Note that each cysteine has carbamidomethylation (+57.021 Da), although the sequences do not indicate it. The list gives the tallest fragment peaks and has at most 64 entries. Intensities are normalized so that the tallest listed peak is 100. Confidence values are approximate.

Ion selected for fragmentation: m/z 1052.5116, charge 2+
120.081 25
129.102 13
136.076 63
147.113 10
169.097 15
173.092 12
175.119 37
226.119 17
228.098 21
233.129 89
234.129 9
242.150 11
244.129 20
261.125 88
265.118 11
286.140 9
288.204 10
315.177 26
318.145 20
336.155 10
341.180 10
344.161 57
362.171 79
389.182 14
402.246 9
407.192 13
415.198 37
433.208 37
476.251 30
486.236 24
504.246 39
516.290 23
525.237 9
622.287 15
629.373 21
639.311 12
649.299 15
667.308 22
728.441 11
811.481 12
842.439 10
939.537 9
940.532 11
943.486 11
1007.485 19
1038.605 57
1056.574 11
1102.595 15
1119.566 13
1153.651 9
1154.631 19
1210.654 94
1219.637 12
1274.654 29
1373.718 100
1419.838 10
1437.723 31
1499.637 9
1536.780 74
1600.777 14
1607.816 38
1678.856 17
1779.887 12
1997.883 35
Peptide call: PYTAAYYGDVQM[Oxidation]VINNLR
Confidence: very high
Alternative assignments: none
Source protein: Aldehyde dehydrogenase, mitochondrial (LOC118273932, A0A2H1VQY3) | Observed mass: 2103.009 Da | Order not fixed by the main ion series: P1-Y2, G8-D9, V10-M12
Fragment annotation:
120.081 25 n/a
129.102 13 n/a
136.076 63 Y immonium
147.113 10 n/a
169.097 15 n/a
173.092 12 int. TA
175.119 37 y1
226.119 17 int. TAA-H2O
228.098 21 n/a
233.129 89 a2
234.129 9 a2 isotope
242.150 11 n/a
244.129 20 int. TAA
261.125 88 b2
265.118 11 int. YT
286.140 9 n/a
288.204 10 y2
315.177 26 n/a
318.145 20 int. YTA-H2O
336.155 10 int. YTA
341.180 10 n/a
344.161 57 b3-H2O
362.171 79 b3
389.182 14 n/a
402.246 9 y3
407.192 13 int. YTAA
415.198 37 b4-H2O
433.208 37 b4
476.251 30 a5
486.236 24 b5-H2O
504.246 39 b5
516.290 23 y4
525.237 9 n/a
622.287 15 n/a
629.373 21 y5
639.311 12 a6
649.299 15 b6-H2O
667.308 22 b6
728.441 11 y6
811.481 12 y7-CH4SO
842.439 10 n/a
939.537 9 y8-CH4SO
940.532 11 n/a
943.486 11 n/a
1007.485 19 n/a
1038.605 57 y9-CH4SO
1056.574 11 n/a
1102.595 15 y9
1119.566 13 n/a
1153.651 9 n/a
1154.631 19 n/a
1210.654 94 y11-CH4SO
1219.637 12 n/a
1274.654 29 y11
1373.718 100 y12-CH4SO
1419.838 10 n/a
1437.723 31 y12
1499.637 9 n/a
1536.780 74 y13-CH4SO
1600.777 14 y13
1607.816 38 y14-CH4SO
1678.856 17 y15-CH4SO
1779.887 12 y16-CH4SO
1997.883 35 n/a

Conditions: The study covers Spodoptera frugiperda and Trichoplusia ni. The sample: strain: Sf21; material: cells; extract: tryptic peptides, high pH reversed-phase prefractionated; method: MaxQuant Andromeda peak list, HCD FTMS. Digestion was done with trypsin. Where isotope peaks gave a fragment's charge, it was converted to its singly charged m/z.